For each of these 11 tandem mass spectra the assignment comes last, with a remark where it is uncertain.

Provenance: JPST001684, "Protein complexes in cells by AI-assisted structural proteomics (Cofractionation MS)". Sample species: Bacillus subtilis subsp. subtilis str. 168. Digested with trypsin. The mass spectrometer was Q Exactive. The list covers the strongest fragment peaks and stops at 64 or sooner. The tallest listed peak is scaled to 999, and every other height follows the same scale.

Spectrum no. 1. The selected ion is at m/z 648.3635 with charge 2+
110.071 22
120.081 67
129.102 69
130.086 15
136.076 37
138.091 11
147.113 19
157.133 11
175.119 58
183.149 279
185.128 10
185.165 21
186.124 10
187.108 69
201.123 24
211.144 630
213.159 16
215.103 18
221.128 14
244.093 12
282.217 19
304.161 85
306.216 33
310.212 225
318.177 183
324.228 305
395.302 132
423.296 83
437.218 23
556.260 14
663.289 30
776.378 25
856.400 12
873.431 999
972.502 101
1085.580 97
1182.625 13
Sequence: LPLVPLTEDE(me)R (very low); else LPLVPLTE(me)DER (very low); else LPLVPLTED(me)ER (very low)
Observed mass: 1294.712 Da
Fragment ions for the leading candidate: 175.119 = y1; 183.149 = a2; 185.165 = internal LV-CO; 211.144 = b2; 213.159 = internal LV; 306.216 = b3-H2O; 310.212 = internal PLV; 318.177 = y2; 324.228 = b3; 395.302 = a4; 423.296 = b4; 437.218 = y7++; 556.260 = internal PLTED; 663.289 = y5; 776.378 = y6; 856.400 = y7-NH3; 873.431 = y7; 972.502 = y8; 1085.580 = y9; 1182.625 = y10

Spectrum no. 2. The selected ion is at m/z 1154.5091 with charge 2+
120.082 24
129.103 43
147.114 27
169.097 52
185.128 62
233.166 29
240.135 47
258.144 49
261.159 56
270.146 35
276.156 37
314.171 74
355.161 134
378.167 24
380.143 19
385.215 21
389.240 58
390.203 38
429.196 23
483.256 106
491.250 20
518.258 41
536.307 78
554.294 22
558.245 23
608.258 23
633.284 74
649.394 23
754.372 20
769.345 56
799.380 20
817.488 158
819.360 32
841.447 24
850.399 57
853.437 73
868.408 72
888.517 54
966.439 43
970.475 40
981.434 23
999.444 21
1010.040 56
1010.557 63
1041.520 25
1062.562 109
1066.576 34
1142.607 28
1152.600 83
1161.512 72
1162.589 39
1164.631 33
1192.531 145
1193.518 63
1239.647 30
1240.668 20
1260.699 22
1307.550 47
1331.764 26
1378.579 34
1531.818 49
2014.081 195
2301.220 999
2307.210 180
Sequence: IAELDEQMADPEFWN(deam)DQQK (fairly high); else IAELDEQMADPEFWNDQQ(deam)K (very low)
Mass error: +1.5 ppm
Observed mass: 2307.004 Da
Fragment ions for the leading candidate: 120.082 = imm(F); 129.103 = y1-H2O; 147.114 = y1; 185.128 = b2; 258.144 = y2-NH3; 314.171 = b3; 518.258 = y4; 633.284 = y5; 799.380 = b7; 819.360 = y6; 966.439 = y7; 1192.531 = y9; 1307.550 = y10; 1378.579 = y11

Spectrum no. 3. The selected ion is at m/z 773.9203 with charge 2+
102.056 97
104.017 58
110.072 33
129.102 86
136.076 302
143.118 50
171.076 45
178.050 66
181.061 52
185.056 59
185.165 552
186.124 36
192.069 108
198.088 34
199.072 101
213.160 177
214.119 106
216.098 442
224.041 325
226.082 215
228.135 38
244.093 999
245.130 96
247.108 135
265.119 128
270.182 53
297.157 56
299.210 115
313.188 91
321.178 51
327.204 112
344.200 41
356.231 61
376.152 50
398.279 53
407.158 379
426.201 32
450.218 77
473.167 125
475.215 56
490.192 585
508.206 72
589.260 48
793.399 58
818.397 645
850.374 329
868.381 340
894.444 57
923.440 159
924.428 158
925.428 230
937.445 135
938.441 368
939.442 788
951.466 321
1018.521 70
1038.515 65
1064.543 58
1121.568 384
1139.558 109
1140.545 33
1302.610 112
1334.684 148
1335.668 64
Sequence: VIGGVGLGTSLE(me)ESSK (fairly high)
Mass error: +0.7 ppm
Observed mass: 1545.826 Da
Fragment ions: 102.056 = imm(E); 129.102 = y1-H2O; 185.165 = a2; 213.160 = b2; 270.182 = b3; 299.210 = a4; 321.178 = y3; 327.204 = b4; 450.218 = y4; 793.399 = y7; 894.444 = y8; 951.466 = y9; 1064.543 = y10; 1121.568 = y11; 1334.684 = y14

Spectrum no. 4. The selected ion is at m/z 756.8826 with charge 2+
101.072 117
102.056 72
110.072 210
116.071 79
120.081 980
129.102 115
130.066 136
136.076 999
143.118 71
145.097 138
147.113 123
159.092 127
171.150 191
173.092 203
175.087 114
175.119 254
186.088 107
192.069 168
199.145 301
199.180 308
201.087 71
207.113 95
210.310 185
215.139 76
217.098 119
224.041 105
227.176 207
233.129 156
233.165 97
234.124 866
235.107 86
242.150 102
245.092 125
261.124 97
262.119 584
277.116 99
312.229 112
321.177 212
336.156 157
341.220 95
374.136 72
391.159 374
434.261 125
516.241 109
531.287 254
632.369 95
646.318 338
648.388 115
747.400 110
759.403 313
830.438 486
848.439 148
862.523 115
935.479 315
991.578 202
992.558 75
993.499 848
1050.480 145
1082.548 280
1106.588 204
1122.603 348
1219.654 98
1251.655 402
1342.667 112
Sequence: unidentified
Observed mass: 1511.751 Da

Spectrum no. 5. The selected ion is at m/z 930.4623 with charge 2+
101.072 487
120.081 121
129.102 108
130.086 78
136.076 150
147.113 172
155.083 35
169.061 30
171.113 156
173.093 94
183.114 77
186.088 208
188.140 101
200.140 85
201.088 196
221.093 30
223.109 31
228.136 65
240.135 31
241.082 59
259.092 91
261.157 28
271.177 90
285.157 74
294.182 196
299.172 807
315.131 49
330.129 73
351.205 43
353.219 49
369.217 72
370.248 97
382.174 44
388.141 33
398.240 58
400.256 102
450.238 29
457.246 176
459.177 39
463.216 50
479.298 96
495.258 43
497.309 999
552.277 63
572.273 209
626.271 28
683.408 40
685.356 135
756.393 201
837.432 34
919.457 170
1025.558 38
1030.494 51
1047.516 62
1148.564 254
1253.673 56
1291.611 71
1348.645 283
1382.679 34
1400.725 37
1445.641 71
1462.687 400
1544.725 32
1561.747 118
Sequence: LGQVNGE(me)TQYALDYFK (fairly high)
Mass error: -0.0 ppm
Observed mass: 1858.910 Da
Fragment ions: 101.072 = imm(Q); 120.081 = imm(F); 129.102 = y1-H2O; 130.086 = y1-NH3; 136.076 = imm(Y); 147.113 = y1; 171.113 = b2; 173.093 = internal GE(me)-CO; 186.088 = internal GQ; 200.140 = internal QV-CO; 201.088 = internal GE(me); 228.136 = internal QV; 271.177 = a3; 285.157 = internal GQV; 294.182 = y2; 299.172 = b3; 315.131 = internal NGE(me); 370.248 = a4; 398.240 = b4; 457.246 = y3; 463.216 = internal YALD; 495.258 = b5-NH3; 552.277 = b6-NH3; 572.273 = y4; 685.356 = y5; 756.393 = y6; 919.457 = y7; 1030.494 = y8-NH3; 1047.516 = y8; 1148.564 = y9; 1291.611 = y10; 1348.645 = y11; 1462.687 = y12; 1544.725 = y13-NH3; 1561.747 = y13

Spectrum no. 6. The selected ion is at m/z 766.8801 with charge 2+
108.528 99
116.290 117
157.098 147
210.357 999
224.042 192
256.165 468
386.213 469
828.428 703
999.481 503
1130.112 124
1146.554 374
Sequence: VGVMFGNPE(me)TTPGGR (very low)
Observed mass: 1531.746 Da
Fragment ions: 157.098 = b2; 256.165 = b3; 386.213 = y4; 828.428 = y8; 999.481 = y10; 1146.554 = y11

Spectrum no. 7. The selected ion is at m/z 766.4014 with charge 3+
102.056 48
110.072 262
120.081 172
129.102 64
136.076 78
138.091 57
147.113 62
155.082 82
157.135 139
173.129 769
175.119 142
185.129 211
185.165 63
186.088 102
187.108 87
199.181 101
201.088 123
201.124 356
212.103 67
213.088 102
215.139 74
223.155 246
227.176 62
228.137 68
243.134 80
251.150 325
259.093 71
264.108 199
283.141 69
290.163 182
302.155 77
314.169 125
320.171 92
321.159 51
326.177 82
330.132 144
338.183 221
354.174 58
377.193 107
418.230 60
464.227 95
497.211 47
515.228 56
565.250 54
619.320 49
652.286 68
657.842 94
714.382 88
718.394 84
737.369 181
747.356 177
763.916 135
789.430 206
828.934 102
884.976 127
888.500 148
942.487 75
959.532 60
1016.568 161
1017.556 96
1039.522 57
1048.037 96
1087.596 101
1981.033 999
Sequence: SLNPDLEVIAPVREWQWSR with an M+2 precursor (fairly high)
Observed mass: 2296.182 Da (M+2 peak)
Fragment ions: 102.056 = imm(E); 173.129 = a2; 175.119 = y1; 201.124 = b2; 657.842 = y10++; 714.382 = y11++; 763.916 = y12++; 884.976 = y14++; 942.487 = y15++; 1039.522 = y17-NH3++; 1048.037 = y17++; 1981.033 = y16

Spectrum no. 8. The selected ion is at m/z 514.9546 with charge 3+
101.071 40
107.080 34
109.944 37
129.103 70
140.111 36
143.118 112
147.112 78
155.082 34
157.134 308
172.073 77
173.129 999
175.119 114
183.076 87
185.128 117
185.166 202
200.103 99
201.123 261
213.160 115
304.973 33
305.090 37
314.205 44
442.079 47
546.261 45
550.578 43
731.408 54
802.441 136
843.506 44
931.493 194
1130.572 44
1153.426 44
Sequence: SILVAQEAAE(me)DVKR (low); else SILVAQEAAED(me)VKR (very low)
Observed mass: 1541.842 Da
Fragment ions for the leading candidate: 101.071 = imm(Q); 173.129 = a2; 175.119 = y1; 185.166 = internal LV-CO; 200.103 = internal AQ; 201.123 = b2; 213.160 = internal LV; 314.205 = b3; 731.408 = y6; 802.441 = y7; 931.493 = y8; 1130.572 = y10

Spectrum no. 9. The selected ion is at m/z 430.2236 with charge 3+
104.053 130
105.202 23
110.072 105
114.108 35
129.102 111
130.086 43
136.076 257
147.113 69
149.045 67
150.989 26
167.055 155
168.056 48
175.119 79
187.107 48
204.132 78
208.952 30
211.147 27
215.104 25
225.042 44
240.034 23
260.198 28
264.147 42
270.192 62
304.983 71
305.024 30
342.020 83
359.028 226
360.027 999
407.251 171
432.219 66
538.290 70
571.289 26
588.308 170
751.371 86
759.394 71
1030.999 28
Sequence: LRHMYGVNE(me)R (fairly high)
Mass error: -1.3 ppm
Observed mass: 1287.649 Da
Fragment ions: 104.053 = imm(M); 110.072 = imm(H); 136.076 = imm(Y); 175.119 = y1; 270.192 = b2; 407.251 = b3; 432.219 = y3; 538.290 = b4; 588.308 = y5; 751.371 = y6

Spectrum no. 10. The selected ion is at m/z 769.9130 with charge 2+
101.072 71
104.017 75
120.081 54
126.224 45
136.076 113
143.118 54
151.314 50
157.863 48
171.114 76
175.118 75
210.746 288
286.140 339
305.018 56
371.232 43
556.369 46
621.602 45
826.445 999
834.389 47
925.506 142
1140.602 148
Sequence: unknown
Observed mass: 1537.811 Da

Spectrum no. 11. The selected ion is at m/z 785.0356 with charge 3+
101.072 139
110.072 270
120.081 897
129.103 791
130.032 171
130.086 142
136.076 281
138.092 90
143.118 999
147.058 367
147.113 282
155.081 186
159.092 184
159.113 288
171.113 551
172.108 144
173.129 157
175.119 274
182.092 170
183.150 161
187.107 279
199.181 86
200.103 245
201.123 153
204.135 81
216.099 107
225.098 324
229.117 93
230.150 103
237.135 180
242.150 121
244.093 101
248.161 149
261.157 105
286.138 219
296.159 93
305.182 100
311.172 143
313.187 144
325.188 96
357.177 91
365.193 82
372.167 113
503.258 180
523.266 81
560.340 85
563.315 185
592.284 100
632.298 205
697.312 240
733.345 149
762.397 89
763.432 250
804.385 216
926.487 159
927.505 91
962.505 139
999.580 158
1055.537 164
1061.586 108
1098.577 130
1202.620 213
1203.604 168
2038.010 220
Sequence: KAC[+71.0371]AMDISAAC[+71.0371]AGFM[+15.9949]YGVVTGK with an M+1 precursor (low)
Observed mass: 2352.085 Da (M+1 peak)
Fragment ions: 120.081 = imm(F); 129.103 = y1-H2O; 130.086 = y1-NH3; 136.076 = imm(Y); 147.113 = y1; 187.107 = y2-NH3; 204.135 = y2; 305.182 = y3; 560.340 = y6